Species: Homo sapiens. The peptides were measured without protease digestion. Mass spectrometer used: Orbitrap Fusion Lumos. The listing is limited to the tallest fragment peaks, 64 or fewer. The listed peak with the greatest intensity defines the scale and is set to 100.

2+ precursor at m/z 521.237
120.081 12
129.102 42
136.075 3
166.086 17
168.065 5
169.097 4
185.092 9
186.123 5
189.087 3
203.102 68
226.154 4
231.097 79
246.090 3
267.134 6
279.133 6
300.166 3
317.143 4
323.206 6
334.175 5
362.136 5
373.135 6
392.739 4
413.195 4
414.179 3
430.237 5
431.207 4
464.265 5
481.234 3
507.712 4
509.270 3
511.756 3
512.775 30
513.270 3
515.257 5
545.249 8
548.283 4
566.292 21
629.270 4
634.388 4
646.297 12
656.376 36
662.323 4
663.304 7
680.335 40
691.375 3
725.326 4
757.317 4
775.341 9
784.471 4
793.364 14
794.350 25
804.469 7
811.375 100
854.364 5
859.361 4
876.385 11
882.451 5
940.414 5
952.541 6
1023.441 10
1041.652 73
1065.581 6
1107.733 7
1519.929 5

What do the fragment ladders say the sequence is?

Neutral mass 1040.459 Da (precursor m/z 521.237, 2+).

y series, C-terminal end first, starting from the mass of water plus a proton (19.018):
y1 166.086: +147.068 = F
y2 267.134: +101.048 = T
y4 509.270: +242.136 = a gap consistent with E + L/I, or K + N
y5 566.292: +57.022 = G
y6 680.335: +114.043 = N
y7 811.375: +131.040 = M
y8 940.414: +129.039 = E
Last y ion to MH+: 101.05 = T

From a start of one proton (1.007), the b ions read from the N-terminal end:
b2 231.097: +230.090 = a gap consistent with E + T, or M + V
b3 362.136: +131.039 = M
b? 775.341: +413.205 = residues left unassigned
b? 876.385: +101.044 = T
From: last b ion; to: whole peptide (MH+ - H2O); difference: 147.07 = F

Putting the steps together: TEMNG[242.136]TF. This is not a full sequence.

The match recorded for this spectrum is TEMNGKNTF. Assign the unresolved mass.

242.136 Da is KN, whose residues add up to 242.138.
Peptide mass: 1040.460 Da (calculated).

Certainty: 99%
Fragment annotation:
m/z 120.08: imm(F)
m/z 166.09: y1
m/z 186.12: GK internal
m/z 203.10: a2
m/z 231.10: b2
m/z 246.09: MN internal
m/z 267.13: y2
m/z 300.17: NGK internal
m/z 362.14: b3
m/z 431.21: MNGK internal
m/z 509.27: y4
m/z 548.28: y5-H2O
m/z 566.29: y5
m/z 662.32: y6-H2O
m/z 663.30: y6-NH3
m/z 680.34: y6
m/z 775.34: b7
m/z 793.36: y7-H2O
m/z 794.35: y7-NH3
m/z 811.38: y7
m/z 859.36: b8-NH3
m/z 876.39: b8
m/z 940.41: y8